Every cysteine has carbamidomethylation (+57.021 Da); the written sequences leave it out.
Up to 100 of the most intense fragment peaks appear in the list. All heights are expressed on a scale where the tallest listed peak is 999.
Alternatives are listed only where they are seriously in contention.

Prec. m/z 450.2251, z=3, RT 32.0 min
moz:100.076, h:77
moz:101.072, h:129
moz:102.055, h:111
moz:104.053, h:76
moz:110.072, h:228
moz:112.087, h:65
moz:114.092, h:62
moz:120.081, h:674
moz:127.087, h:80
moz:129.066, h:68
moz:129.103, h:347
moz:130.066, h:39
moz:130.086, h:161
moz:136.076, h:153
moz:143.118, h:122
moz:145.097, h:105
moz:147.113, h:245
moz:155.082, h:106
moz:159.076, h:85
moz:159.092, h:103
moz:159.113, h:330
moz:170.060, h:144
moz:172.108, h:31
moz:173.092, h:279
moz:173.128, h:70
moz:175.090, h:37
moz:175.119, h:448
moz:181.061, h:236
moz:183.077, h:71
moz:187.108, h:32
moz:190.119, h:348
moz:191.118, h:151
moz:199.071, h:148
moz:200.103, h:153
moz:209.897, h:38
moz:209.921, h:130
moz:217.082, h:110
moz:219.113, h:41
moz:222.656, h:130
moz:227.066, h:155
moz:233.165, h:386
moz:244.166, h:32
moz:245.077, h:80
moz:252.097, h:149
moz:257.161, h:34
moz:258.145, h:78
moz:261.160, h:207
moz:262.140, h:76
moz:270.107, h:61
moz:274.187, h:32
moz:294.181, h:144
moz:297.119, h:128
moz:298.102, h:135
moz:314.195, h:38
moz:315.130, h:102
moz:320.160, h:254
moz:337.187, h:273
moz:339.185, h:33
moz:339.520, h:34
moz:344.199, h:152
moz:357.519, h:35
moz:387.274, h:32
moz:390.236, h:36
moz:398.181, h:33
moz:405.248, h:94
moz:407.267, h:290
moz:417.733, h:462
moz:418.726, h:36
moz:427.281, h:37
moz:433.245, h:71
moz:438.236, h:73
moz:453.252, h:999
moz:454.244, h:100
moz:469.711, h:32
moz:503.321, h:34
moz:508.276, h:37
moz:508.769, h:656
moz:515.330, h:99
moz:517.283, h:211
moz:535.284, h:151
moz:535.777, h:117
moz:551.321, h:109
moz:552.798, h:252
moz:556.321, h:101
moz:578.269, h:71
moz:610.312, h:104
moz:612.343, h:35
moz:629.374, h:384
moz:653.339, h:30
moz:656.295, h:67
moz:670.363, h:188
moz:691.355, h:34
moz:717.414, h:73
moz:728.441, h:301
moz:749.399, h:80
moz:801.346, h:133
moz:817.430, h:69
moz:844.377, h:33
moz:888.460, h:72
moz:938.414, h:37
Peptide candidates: {"EDAQAFNEIRR": "high"}
Modifications: none | Calculated monoisotopic mass: 1347.6531 Da | Mass error: +0.3 ppm | Cleavages seen: 8 of 10 | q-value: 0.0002 | Protein: Acetyltransferase (CD630_21250, Q185R3) | Residues: 15-25 | Order not fixed by the main ion series: N7-E8, I9-R10
Ion assignments: immonium Q 101.072, a1 102.055, immonium R-NH3 112.087, immonium F 120.081, y1 175.119, a2 217.082, y3++ 222.656, b2-H2O 227.066, b2 245.077, b3-H2O 298.102, y2-NH3 314.195, int. DAQ 315.130, y5++ 344.199, y6++ 417.733, y3-NH3 427.281, y7++ 453.252, y8-H2O++ 508.276, y8-NH3++ 508.769, y8++ 517.283, y9++ 552.798, y4-NH3 556.321, y10++ 610.312, y5-NH3 670.363, y6-NH3 817.430

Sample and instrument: Sample organism: Clostridioides difficile 630. Protease for the digest: trypsin. Peptides were fragmented with HCD and the spectra were recorded on Q Exactive HF.